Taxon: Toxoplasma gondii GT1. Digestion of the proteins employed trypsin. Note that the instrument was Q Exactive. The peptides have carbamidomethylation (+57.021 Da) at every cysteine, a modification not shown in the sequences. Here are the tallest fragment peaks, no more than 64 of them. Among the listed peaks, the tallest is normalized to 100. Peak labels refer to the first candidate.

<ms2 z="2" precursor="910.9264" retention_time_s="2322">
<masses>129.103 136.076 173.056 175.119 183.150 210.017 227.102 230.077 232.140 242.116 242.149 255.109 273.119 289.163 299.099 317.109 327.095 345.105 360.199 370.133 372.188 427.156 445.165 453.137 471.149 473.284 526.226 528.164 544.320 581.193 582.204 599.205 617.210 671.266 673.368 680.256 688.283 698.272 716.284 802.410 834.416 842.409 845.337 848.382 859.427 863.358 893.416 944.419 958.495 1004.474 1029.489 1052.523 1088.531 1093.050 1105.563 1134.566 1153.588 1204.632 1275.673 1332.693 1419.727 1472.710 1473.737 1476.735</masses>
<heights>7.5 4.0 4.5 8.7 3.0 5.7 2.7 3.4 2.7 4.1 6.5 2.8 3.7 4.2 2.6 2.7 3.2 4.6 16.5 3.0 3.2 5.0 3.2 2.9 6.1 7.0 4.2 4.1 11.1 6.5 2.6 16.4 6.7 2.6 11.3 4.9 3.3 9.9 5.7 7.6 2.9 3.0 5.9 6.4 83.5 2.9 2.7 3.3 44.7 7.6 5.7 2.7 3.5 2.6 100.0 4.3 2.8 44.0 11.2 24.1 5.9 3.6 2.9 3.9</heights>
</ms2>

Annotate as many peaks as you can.
ion	m/z
y1 +R	175.119
y2 +N	289.163
y3 +A	360.199
y4 +I	473.284
y5 +A	544.320
y6 +E	673.368
y7 +E	802.410
y8 +G	859.427
y9 +V	958.495
y10 +F	1105.563
y11 +V	1204.632
y12 +A	1275.673
y13 +G	1332.693
y14 +S	1419.727
y15 +G	1476.735
b2 +GD	173.056
b3 +G	230.077
b4 +D	345.105
b9	716.284
b10 +F	863.358
y8-NH3	842.409
y10-NH3	1088.531
b4-H2O	327.095
b6-H2O	471.149
b7-H2O	528.164
b8-H2O	599.205
b9-H2O	698.272
b10-H2O	845.337
b11-H2O	944.419
a4	317.109
internal GSGA	273.119

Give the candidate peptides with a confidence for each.
GDGDGSGAVFVGEEAIANR
Confidence: almost certain

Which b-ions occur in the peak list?
b2, b3, b4, b9 and b10.

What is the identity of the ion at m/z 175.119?
You are looking at y1 at m/z 175.119, which corresponds to the last residue (R), charge 1+.